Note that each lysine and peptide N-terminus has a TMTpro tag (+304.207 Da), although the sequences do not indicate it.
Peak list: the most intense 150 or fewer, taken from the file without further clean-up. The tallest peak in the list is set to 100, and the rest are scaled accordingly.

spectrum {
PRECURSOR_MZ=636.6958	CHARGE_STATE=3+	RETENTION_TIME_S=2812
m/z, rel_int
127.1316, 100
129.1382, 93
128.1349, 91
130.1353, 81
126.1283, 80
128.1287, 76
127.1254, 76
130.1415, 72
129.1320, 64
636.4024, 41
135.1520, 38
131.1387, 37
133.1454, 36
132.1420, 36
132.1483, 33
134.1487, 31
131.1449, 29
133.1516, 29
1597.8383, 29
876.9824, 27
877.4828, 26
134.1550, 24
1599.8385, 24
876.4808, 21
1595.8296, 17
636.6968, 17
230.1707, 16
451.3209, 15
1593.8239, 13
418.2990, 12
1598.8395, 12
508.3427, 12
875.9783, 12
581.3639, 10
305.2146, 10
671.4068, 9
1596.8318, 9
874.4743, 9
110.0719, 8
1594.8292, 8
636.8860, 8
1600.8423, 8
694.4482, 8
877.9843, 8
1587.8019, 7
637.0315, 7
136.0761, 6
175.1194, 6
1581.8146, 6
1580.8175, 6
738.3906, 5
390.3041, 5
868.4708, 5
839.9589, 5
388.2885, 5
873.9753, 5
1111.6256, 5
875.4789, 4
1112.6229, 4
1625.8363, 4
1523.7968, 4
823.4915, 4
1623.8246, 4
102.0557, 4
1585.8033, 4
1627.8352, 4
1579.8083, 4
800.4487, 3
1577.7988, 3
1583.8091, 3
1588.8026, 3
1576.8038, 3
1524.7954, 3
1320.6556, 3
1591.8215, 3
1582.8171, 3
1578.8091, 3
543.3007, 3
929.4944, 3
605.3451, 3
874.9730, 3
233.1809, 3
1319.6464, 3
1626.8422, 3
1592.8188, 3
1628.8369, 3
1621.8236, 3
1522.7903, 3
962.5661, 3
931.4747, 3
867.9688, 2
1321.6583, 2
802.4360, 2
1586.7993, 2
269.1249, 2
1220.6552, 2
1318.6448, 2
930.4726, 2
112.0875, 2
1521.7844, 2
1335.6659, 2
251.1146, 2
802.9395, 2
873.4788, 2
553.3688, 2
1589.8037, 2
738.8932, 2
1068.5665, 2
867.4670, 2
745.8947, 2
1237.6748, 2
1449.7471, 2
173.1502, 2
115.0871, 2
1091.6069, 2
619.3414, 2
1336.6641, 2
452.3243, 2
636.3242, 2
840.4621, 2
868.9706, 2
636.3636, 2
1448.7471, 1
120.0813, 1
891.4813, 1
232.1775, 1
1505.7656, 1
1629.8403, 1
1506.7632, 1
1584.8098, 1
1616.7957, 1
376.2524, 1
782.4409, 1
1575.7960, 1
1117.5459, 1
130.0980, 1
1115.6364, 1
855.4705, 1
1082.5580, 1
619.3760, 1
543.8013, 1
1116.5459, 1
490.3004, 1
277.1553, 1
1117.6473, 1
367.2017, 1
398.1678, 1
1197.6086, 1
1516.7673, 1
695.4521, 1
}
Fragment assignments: y1 = 451.32 | y2 = 508.34 | y3 = 671.41 | y4 = 800.45 | y5 = 929.49 | y6(2+) = 543.30 | y9(2+) = 745.89 | b1 = 418.30 | b2 = 581.36 | b3 = 694.45 | b4 = 823.49 | b5(2+) = 490.30 | b7 = 1237.67 | b7(2+) = 619.34 | y4-H2O = 782.44 | y6-NH3 = 1068.57 | y7-NH3 = 1197.61 | b5-NH3 = 962.57 | b6-NH3 = 1091.61 | b7-NH3 = 1220.66 | a1 = 390.30 | a2 = 553.37 | parent(3+) = 636.70 | E immonium = 102.06 | R-NH3 immonium = 112.09 | Y immonium = 136.08 | tag ion = 305.21 | reporter ion = 126.13 | reporter ion = 127.13 | reporter ion = 127.13 | reporter ion = 128.13 | reporter ion = 128.13 | reporter ion = 129.13 | reporter ion = 129.14 | reporter ion = 130.14 | reporter ion = 130.14 | reporter ion = 131.14 | reporter ion = 131.14 | reporter ion = 132.14 | reporter ion = 132.15 | reporter ion = 133.15 | reporter ion = 133.15 | reporter ion = 134.15 | reporter ion = 134.16 | reporter ion = 135.15 | y1+i = 452.32 | y6(2+)+i = 543.80 | parent(3+)+i = 637.03 | b3+i = 695.45
Sequences that fit:
#1 LYLEREEYGK [firm, 99%]
Backbone bonds with an ion: 9 of 9 | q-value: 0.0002 | Source protein: COP9 signalosome complex subunit 2 (Cops2, P61202) | Protein positions: 158-167 | Organism: Mus musculus

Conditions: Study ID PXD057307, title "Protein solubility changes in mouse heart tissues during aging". Sampled organism(s): Mus musculus. Sample details: material: heart tissue; fraction: 40. The sample was digested using trypsin. Acquisition details: instrument Q Exactive HF, fragmentation HCD.